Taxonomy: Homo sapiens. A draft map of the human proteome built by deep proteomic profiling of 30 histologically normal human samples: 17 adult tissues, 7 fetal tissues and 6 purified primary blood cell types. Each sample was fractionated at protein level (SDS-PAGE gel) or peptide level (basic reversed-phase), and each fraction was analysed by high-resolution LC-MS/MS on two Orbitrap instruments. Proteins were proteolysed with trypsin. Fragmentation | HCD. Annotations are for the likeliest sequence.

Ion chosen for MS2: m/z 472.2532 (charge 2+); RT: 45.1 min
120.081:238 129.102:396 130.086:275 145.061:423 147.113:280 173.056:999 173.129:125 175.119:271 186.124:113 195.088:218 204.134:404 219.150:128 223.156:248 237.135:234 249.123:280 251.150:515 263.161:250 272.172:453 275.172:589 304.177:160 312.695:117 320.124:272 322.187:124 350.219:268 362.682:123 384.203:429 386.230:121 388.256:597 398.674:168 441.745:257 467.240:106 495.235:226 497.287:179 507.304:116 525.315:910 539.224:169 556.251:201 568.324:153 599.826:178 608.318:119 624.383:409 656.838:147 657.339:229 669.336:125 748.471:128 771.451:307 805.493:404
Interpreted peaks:
147.113,y1 +K
204.134,y2 +G
275.172,y3 +A
388.256,y4 +L
525.315,y5 +H
263.161,y5++
624.383,y6 +V
312.695,y6++
771.451,y7 +F
386.230,y7++
173.056,b1 +(carb)-E
320.124,b2 +F
556.251,b4 +VH
669.336,b5 +L
129.102,y1-H2O
130.086,y1-NH3
186.124,y2-H2O
145.061,a1
223.156,int(HL-CO)
237.135,int(VH)
251.150,int(HL)
322.187,int(HLA)
350.219,int(VHL)
384.203,int(FVH)
497.287,int(FVHL)
120.081,imm(F)
Peptide call: (carb)-EFVHLAGK (0.99)
Modifications: carbamylation on the N-terminus
Intensity explained: 68%
Cleavages seen: 7 of 7
From protein: Glucocorticoid modulatory element-binding protein 2 (GMEB2, Q9UKD1)
Measured neutral mass: 942.492 Da
Order taken from the database: none